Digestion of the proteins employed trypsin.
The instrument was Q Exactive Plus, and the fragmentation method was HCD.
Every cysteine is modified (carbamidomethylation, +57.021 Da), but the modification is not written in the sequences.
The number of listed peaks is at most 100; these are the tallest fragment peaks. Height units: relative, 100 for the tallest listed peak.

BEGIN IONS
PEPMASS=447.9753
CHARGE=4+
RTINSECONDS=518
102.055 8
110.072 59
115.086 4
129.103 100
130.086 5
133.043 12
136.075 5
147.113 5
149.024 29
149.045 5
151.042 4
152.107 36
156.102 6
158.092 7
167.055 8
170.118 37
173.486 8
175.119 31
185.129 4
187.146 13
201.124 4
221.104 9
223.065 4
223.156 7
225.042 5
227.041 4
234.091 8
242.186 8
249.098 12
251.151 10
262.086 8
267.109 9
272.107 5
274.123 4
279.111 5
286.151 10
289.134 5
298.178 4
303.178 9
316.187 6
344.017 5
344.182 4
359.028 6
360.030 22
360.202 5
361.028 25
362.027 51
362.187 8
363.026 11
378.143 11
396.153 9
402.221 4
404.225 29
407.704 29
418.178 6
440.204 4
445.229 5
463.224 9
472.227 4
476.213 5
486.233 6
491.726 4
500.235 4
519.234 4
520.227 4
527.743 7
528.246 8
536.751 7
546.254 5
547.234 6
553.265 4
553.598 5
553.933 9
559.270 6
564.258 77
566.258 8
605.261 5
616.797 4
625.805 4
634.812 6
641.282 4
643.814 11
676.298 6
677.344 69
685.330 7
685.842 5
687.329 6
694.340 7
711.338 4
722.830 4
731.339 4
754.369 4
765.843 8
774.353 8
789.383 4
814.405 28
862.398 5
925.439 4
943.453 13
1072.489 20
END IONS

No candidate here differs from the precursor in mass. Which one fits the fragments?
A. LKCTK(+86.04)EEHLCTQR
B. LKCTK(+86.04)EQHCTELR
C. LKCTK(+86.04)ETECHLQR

It is A, LKCTK(+86.04)EEHLCTQR.

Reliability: highly likely
Fragment annotation: 564.26 is y4 | 677.34 is y5 | 110.07 is immonium H | 175.12 is y1 | 404.23 is y3 | 407.70 is y6++ | 814.41 is y6 | 1072.49 is y8 | 943.45 is y7 | 133.04 is immonium C(cam) | 249.10 is internal-EH-H2O | 378.14 is internal-EEH-H2O | 643.81 is y9++ | 251.15 is internal-HL | 286.15 is y2-NH3 | 303.18 is y2 | 396.15 is internal-EEH | 267.11 is internal-EH | 463.22 is y10+++ | 234.09 is internal-CT-CO | 774.35 is y11++ | 528.25 is y8-H2O++ isotope | 242.19 is b2 | 765.84 is y11-NH3++ | 262.09 is internal-CT | 102.06 is immonium E | 223.16 is internal-HL-CO | 536.75 is y8++ | 694.34 is y10++ | 527.74 is y8-H2O++ | 158.09 is y1-NH3 | 685.33 is y10-H2O++ | 316.19 is internal-TK(+86.04) | 486.23 is b4-NH3 | 547.23 is y4-NH3 | 634.81 is y9-H2O++ | 559.27 is y12+++ | 546.25 is y4-H2O | 605.26 is internal-CTK(+86.04)E | 289.13 is internal-KC | 445.23 is internal-TK(+86.04)E | 402.22 is b3 | 472.23 is y7++ | 344.18 is internal-K(+86.04)E | 298.18 is internal-TK(+86.04)-H2O | 274.12 is y4-NH3++ | 925.44 is y7-H2O